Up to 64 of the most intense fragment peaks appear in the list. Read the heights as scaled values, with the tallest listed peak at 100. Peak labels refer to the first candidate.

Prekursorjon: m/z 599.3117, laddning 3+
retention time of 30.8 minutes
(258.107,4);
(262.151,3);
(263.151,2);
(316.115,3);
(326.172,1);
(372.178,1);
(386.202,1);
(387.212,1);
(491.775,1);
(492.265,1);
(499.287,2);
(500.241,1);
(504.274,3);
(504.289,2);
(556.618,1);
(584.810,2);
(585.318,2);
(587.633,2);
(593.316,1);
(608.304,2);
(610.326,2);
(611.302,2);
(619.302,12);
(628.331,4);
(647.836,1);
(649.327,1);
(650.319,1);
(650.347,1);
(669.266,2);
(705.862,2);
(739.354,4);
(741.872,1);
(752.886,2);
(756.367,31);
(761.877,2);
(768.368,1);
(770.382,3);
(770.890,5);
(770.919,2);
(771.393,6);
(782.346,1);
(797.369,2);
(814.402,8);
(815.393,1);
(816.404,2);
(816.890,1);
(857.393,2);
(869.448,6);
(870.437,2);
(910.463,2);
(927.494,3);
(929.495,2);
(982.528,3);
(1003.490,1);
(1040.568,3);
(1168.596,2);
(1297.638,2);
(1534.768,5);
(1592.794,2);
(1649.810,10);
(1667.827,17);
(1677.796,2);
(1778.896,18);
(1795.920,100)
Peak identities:
262.15,y2
504.27,y4
619.30,y5
756.37,y6
869.45,y7
982.53,y8
491.78,y8(2+)
1168.60,y9
584.81,y9(2+)
1297.64,y10
649.33,y10(2+)
705.86,y11(2+)
770.38,y12(2+)
1667.83,y13
386.20,b3
499.29,b4
628.33,b5
814.40,b6
927.49,b7
1040.57,b8
1534.77,b12
761.88,y12-NH3(2+)
1649.81,y13-H2O
610.33,b5-H2O
611.30,b5-NH3
797.37,b6-NH3
910.46,b7-NH3
593.32,parent-H2O(3+)
1795.92,parent
258.11,int QE
316.12,int EE[Carbamidomethyl]
372.18,int ELE
770.89,y12(2+) isotope
771.39,y12(2+) 2nd isotope
Match: KQELEE[Carbamidomethyl]ILHDLESR - high
PTMs: carbamidomethylation on E6; Monoisotopic mass: 1794.9112 Da; Error: +1.2 ppm; Intensity explained: 80%; Bond coverage: 11 of 13; Protein's organism: Mus musculus; Stretches of unproven order: L11-E12, S13-R14

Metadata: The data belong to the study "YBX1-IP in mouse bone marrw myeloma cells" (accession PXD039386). This one is from Mus musculus. Sample conditions: material: bone marrow myeloma cells; treatment: immunoprecipitation with anti-YBX1 antibody; extract: YBX1 immunoprecipitate, in-gel trypsin digest. Protein digestion was performed with trypsin. The instrument in this experiment was Q Exactive HF; ions were fragmented by CID.